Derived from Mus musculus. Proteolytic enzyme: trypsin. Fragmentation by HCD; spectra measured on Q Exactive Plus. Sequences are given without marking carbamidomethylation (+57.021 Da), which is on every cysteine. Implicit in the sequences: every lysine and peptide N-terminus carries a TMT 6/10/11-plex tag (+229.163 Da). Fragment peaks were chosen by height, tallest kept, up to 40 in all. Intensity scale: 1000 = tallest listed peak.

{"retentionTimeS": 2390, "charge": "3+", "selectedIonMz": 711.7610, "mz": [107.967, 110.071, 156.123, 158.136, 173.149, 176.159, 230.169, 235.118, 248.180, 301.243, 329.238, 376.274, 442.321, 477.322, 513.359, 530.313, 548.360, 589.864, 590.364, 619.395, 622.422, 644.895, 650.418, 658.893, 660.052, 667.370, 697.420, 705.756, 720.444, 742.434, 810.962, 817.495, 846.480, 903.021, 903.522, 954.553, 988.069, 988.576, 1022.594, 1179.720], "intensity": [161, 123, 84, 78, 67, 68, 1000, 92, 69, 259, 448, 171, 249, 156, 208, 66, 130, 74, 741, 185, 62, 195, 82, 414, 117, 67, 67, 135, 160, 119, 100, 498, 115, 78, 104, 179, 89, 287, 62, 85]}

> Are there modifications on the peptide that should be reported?
Negative.

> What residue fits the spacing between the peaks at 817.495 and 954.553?
The two peaks differ by 137.058; this matches histidine (H), residue mass 137.059.

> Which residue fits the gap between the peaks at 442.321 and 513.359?
The distance between the peaks is 71.038, which fits the residue mass of alanine (A), 71.037.

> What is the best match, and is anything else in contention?
VIAHGKDHPTAATK - secure, 99%

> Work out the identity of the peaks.
110.071 Imm-H, 230.169 whole tag, 235.118 int HP, 301.243 a1, 329.238 b1, 376.274 y1, 442.321 b2, 477.322 y2, 513.359 b3, 530.313 int GKD, 548.360 y3, 590.364 b7 2+, 619.395 y4, 622.422 a4, 650.418 b4, 658.893 b8 2+, 667.370 int HGKD, 705.756 prec-H2O 3+, 720.444 y5, 742.434 y10 2+, 810.962 y11 2+, 817.495 y6, 846.480 y12 2+, 903.021 y13 2+, 903.522 y13 2+ 13C, 954.553 y7, 1179.720 b7